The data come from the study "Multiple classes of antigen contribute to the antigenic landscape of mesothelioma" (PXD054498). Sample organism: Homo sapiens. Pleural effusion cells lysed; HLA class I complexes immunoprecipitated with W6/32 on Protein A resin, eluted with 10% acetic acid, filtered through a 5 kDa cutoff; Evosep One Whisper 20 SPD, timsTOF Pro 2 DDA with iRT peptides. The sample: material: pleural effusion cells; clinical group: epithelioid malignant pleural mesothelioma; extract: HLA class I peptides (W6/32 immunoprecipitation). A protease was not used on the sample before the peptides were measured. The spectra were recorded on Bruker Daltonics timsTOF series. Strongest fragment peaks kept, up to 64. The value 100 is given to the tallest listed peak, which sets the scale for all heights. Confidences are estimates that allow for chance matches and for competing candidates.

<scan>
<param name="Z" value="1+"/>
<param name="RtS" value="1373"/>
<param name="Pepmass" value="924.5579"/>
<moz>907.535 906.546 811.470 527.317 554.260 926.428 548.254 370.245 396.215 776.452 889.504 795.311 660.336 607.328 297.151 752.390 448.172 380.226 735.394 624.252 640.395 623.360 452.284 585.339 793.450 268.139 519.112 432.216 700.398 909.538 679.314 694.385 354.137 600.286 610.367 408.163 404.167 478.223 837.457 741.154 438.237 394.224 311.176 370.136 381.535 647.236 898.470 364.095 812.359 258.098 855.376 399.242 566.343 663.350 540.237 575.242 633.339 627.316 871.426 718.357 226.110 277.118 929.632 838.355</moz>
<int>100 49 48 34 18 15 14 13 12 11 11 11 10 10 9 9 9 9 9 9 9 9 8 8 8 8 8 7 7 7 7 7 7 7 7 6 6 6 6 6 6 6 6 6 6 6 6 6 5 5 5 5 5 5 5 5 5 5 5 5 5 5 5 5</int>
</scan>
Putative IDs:
1. QRIPAGAVL [0.95]
Formula: C41H73N13O11
Monoisotopic mass: 923.5553 Da
Error: -5.0 ppm
Explained intensity: 39%
Bond coverage: 6 of 8
Source protein: Thromboxane-A synthase (TBXAS1, P24557)
Residues: 423-431
Protein's organism: Homo sapiens
Observed mass: 923.551 Da
Assigned peaks: 527.32 (y(6)); 640.40 (y(7)); 566.34 (b(5)); 623.36 (b(6)); 694.39 (b(7)); 793.45 (b(8)); 776.45 (b(8)-NH3); 370.25 (a(3)); 906.55 (prec-H2O); 907.54 (prec-NH3); 297.15 (int PAGA); 396.22 (int PAGAV)